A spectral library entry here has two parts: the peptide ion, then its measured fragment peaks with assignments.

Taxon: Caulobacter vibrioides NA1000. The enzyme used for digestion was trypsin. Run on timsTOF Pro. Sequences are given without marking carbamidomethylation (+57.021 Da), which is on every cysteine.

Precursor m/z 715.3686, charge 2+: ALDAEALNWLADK
262.14 | 13 = y2
298.10 | 10
300.15 | 44 = b3
333.18 | 10 = y3
342.16 | 18
371.19 | 29 = b4
387.18 | 19
395.17 | 13
414.21 | 14 = internal-LNW
429.21 | 17
432.24 | 29
446.26 | 24 = y4
458.19 | 25
486.24 | 11
500.22 | 14
500.24 | 26 = b5
500.29 | 11
514.25 | 33
541.21 | 10
553.26 | 12 = b6-18
571.27 | 53 = b6
584.35 | 52
587.27 | 15
614.79 | 11 = y11-17^2+
623.81 | 14
632.34 | 31 = y5
635.25 | 19
643.30 | 13
659.34 | 10
660.31 | 18
666.29 | 11
684.36 | 15 = b7
688.34 | 15
694.34 | 37
706.86 | 21 = precursor-17^2+
746.38 | 47 = y6
753.42 | 20
758.40 | 36
760.37 | 19
770.42 | 34
793.92 | 11
801.40 | 15
805.43 | 12
818.41 | 17
859.47 | 43 = y7
906.51 | 11
917.50 | 18
917.52 | 18
930.50 | 100 = y8
985.47 | 10
990.45 | 10
1032.52 | 14
1059.55 | 28 = y9
1076.54 | 13
1130.58 | 22 = y10
1130.61 | 11
1140.65 | 14
1164.59 | 12
1182.55 | 14
1189.61 | 28
1218.59 | 49
1245.61 | 35 = y11
1429.79 | 26
1431.70 | 45
Assignment confidence: 0.99

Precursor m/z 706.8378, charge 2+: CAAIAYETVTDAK
212.10 | 5
232.07 | 6 = b2
278.15 | 4
287.09 | 3
303.11 | 97 = b3
305.11 | 11
305.12 | 6
344.23 | 4
345.15 | 5
364.15 | 3 = internal-AYE
374.15 | 8
376.15 | 4
388.20 | 11 = a4
389.19 | 3
392.11 | 4
399.17 | 4
415.18 | 4
416.19 | 34 = b4
418.20 | 8
434.22 | 23 = y4
446.24 | 6
447.18 | 9
459.24 | 9 = a5
487.23 | 19 = b5
519.30 | 3
533.29 | 10 = y5
537.22 | 6
546.25 | 3
559.27 | 3
563.21 | 4
580.26 | 3
594.30 | 4
607.27 | 4
622.30 | 3 = a6
634.34 | 19 = y6
646.31 | 3
648.34 | 8
650.29 | 5 = b6
666.26 | 7
689.32 | 7
692.37 | 7
693.26 | 3
698.33 | 8 = precursor-17^2+
719.37 | 5
745.36 | 5 = y7-18
763.38 | 39 = y7
791.43 | 3
850.40 | 4
850.43 | 10
926.45 | 44 = y8
961.44 | 4 = b9-18
963.45 | 7
970.49 | 4
979.48 | 5 = y9-18
997.48 | 100 = y9
997.52 | 3
1002.51 | 3
1110.56 | 35 = y10
1112.59 | 3
1181.61 | 38 = y11
1293.57 | 6
1396.65 | 7
1411.72 | 29
1412.69 | 73
Assignment confidence: 0.99